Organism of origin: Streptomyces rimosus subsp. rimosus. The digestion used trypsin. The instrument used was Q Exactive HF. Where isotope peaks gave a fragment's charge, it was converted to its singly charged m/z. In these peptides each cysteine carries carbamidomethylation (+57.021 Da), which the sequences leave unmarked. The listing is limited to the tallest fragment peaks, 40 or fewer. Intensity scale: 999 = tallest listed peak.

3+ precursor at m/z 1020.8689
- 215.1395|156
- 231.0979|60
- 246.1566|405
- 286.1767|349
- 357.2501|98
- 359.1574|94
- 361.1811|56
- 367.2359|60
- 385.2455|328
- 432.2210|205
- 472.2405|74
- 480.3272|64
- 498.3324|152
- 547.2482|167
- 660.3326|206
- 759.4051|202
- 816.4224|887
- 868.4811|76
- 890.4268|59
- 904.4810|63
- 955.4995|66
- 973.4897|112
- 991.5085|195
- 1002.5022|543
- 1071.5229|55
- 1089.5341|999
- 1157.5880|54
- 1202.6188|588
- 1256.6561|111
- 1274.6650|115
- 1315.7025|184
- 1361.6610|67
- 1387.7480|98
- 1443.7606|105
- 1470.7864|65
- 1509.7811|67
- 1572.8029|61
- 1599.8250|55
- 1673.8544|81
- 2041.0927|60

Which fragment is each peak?
215.1395 -> b2; 231.0979 -> int(TE); 246.1566 -> y2; 286.1767 -> b3; 357.2501 -> a4; 359.1574 -> int(TEQ); 361.1811 -> y3; 367.2359 -> b4-H2O; 385.2455 -> b4; 432.2210 -> y4; 472.2405 -> int(LTEQ); 498.3324 -> b5; 547.2482 -> y5; 660.3326 -> y6; 759.4051 -> y7; 816.4224 -> y8; 904.4810 -> b8; 991.5085 -> b9; 1002.5022 -> y9; 1089.5341 -> y10; 1157.5880 -> b11-H2O; 1202.6188 -> y11; 1256.6561 -> b12-H2O; 1274.6650 -> b12; 1315.7025 -> y12; 1387.7480 -> b13; 1443.7606 -> y13; 1470.7864 -> b14-H2O; 1572.8029 -> y14; 1599.8250 -> b15-H2O; 1673.8544 -> y15; 2041.0927 -> b19-H2O

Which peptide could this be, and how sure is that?
1) TLAVIYDQSPSVLTEQLISWGVLDADAR | very strong